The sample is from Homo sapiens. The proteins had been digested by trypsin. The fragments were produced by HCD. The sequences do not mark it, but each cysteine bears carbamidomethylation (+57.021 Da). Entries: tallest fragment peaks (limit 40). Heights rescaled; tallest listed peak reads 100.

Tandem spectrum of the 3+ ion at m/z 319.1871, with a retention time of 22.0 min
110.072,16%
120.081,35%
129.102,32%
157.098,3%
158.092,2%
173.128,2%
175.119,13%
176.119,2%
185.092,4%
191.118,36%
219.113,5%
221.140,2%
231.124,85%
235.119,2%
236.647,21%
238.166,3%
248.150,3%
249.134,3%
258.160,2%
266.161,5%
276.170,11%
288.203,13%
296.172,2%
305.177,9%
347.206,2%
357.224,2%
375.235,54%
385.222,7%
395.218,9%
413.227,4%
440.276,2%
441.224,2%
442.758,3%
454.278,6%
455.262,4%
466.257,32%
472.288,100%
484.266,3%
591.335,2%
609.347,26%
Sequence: AFKHPSIR
Confidence: near certain
Formula: C44H70N14O10
Error: -0.5 ppm
Matched intensity: 74%
Cleavages seen: 7 of 7
Precursor neutral mass: 954.539 Da
Ions assigned:
Imm-H: 110.072
Imm-F: 120.081
internal-PS-CO: 157.098
y1-NH3: 158.092
y1: 175.119
internal-PS: 185.092
a2: 191.118
b2: 219.113
internal-HP: 235.119
y4++: 236.647
internal-KH-CO: 238.166
internal-KH: 266.161
internal-FK: 276.170
y2: 288.203
y5-H2O++: 296.172
y5++: 305.177
b3: 347.206
y3-H2O: 357.224
y3: 375.235
internal-FKH: 413.227
y7++: 442.758
y4-H2O: 454.278
y4-NH3: 455.262
b4-H2O: 466.257
y4: 472.288
b4: 484.266
y5-H2O: 591.335
y5: 609.347